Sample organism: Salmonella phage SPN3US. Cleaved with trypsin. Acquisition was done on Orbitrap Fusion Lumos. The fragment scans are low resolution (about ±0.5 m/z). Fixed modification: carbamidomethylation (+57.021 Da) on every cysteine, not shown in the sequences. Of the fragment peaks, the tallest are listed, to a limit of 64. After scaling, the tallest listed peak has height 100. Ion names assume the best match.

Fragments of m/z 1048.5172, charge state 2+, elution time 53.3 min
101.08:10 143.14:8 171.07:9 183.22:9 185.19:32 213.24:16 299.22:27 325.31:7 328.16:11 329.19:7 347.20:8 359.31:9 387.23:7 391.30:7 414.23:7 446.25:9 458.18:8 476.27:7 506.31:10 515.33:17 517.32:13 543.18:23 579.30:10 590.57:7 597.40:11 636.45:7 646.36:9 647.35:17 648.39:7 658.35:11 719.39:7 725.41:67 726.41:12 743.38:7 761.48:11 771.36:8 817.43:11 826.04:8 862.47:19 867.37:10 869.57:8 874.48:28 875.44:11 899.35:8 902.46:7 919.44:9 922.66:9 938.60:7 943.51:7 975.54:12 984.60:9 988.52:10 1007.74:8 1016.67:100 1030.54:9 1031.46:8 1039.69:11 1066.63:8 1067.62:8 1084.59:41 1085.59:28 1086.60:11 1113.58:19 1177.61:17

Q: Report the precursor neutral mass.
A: 2095.020 Da, from (m/z − 1.00728) × 2.

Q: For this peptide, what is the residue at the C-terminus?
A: It is lysine (K).

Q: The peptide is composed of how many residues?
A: The peptide has 19 residues.

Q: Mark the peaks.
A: 359.31 y3 | 515.33 y4 | 725.41 y6 | 862.47 y7 | 1177.61 y10 | 826.04 y15^2 | 171.07 b2 | 299.22 b3 | 446.25 b4 | 517.32 b5 | 646.36 b6 | 761.48 b7 | 919.44 b9 | 1016.67 b10 | 869.57 b16^2 | 975.54 b18^2 | 743.38 b7-18 | 902.46 b9-17 | 143.14 a2 | 988.52 a10 | 1039.69 p-18^2 | 726.41 y6 M+1

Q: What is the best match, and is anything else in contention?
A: GLQFAEDASPM[Oxidation]AHPIRPDK (near certain)

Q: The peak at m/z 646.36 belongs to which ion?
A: m/z 646.36, ion b6, the first 6 residues (GLQFAE), charge 1+.

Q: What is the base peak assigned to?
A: Peak at m/z 1016.67, assigned b10: the first 10 residues (GLQFAEDASP), charge 1+.